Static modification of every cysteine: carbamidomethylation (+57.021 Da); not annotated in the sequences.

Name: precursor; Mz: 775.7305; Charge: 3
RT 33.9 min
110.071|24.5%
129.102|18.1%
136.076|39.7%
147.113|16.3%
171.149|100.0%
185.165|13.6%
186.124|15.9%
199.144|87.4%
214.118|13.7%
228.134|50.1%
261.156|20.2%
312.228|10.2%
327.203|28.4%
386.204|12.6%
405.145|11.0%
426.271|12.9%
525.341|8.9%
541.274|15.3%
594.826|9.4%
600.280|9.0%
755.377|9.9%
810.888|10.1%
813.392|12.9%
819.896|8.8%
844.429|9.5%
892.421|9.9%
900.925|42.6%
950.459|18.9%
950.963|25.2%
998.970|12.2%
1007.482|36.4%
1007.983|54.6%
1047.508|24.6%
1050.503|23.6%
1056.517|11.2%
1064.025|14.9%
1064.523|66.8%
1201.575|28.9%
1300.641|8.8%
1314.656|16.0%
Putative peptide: VVINVYEGHLHGYGVFHE(me)NK - 90%
PTMs: methylation on E18; Formula: C108H157N29O29; Error: -0.2 ppm; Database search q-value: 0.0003
Assignments: 110.071 [Imm-H]; 129.102 [y1-H2O]; 136.076 [Imm-Y]; 147.113 [y1]; 171.149 [a2]; 186.124 [int NV-CO]; 199.144 [b2]; 214.118 [int NV]; 228.134 [int IN]; 261.156 [y2]; 312.228 [b3]; 327.203 [int VIN]; 386.204 [y3-H2O]; 426.271 [b4]; 525.341 [b5]; 541.274 [y4]; 810.888 [y14-NH3^2+]; 844.429 [y7]; 892.421 [y15-NH3^2+]; 900.925 [y15^2+]; 950.459 [y16^2+]; 950.963 [y16^2+ isotope]; 998.970 [y17-NH3^2+]; 1064.025 [y18^2+]; 1064.523 [y9]; 1201.575 [y10]; 1314.656 [y11]

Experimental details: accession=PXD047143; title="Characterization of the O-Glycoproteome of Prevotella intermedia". The analysed material came from Prevotella intermedia ATCC 25611 = DSM 20706. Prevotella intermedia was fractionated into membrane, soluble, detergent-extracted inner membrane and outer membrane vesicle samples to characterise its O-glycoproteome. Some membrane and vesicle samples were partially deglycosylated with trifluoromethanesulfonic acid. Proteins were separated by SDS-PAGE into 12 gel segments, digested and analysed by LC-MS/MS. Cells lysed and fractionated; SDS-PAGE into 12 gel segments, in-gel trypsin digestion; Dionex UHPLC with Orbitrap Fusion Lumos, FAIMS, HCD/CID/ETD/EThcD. The sample: strain: ATCC 25611. enzyme=trypsin. MS used: Orbitrap Fusion Lumos.